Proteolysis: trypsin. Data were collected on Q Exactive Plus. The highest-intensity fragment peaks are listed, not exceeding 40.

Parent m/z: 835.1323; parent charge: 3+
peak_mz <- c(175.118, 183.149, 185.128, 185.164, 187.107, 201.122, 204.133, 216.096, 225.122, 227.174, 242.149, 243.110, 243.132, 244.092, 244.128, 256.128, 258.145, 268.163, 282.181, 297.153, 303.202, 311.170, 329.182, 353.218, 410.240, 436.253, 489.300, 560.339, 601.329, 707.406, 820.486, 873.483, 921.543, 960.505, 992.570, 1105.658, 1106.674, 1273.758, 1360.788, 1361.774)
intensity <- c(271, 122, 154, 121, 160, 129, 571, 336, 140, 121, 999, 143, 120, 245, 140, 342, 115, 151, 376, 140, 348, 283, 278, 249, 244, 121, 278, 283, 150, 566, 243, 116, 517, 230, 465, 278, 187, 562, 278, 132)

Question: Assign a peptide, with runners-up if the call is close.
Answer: LQSVASTAGNTLSPALATLFASVVGK
Confidence in the match: 99%

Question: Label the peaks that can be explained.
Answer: y2 (204.133); y3 (303.202); y5 (489.300); y6 (560.339); y7 (707.406); y8 (820.486); y9 (921.543); y10 (992.570); y11 (1105.658); y13 (1273.758); y14 (1360.788); y18++ (873.483); b2 (242.149); b3 (329.182); y2-NH3 (187.107); b2-NH3 (225.122); b3-H2O (311.170); b4-H2O (410.240); internal AL (185.128); internal LS (201.122); internal QS (216.096); internal AGN (243.110); internal SPA (256.128); internal SVA (258.145); internal PAL (282.181); internal PALA (353.218)

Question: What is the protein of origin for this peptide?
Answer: Uncharacterized protein (PHATRDRAFT_49121, B7G9J9), residues 178 to 203.